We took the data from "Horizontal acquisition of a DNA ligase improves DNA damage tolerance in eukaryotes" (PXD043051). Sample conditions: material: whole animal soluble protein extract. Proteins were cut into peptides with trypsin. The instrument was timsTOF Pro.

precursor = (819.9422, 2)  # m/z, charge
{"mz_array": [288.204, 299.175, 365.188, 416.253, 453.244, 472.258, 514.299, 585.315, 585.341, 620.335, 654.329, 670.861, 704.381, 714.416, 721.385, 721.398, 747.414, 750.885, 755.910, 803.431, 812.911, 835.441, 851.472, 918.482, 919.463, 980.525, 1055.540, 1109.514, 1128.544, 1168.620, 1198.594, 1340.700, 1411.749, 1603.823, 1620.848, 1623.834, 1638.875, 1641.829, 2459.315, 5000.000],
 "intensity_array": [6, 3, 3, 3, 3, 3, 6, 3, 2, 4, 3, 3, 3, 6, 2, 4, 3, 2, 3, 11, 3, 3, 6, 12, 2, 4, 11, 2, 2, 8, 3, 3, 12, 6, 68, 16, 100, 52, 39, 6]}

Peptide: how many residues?
Its length is 15 residues.

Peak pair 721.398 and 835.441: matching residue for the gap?
Gap: 114.043 | Match: asparagine (N) | Residue mass: 114.043

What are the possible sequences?
1) QVATALHNGLTFNPR	very high

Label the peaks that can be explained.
[(1638.88, "p"), (1411.75, "y_13"), (918.48, "y_8"), (1055.54, "y_9"), (1168.62, "y_10"), (721.40, "b_7"), (620.34, "y_11(2+)"), (299.18, "b_3"), (755.91, "y_14(2+)"), (1340.70, "y_12"), (835.44, "b_8"), (704.38, "b_7-NH3"), (670.86, "y_12(2+)"), (747.41, "y_6"), (453.24, "b_5-H2O")]

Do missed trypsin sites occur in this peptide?
Missed cleavages: none.

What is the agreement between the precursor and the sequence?
The error is +3.7 ppm relative to the theoretical m/z of 819.9392.

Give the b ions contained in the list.
b3, b7 and b8.

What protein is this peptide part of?
WASH complex subunit strumpellin (EDS130_LOCUS22233, A0A814S7T7, Adineta ricciae), residues 781 to 795; the same sequence is also encoded elsewhere (other genes: 7).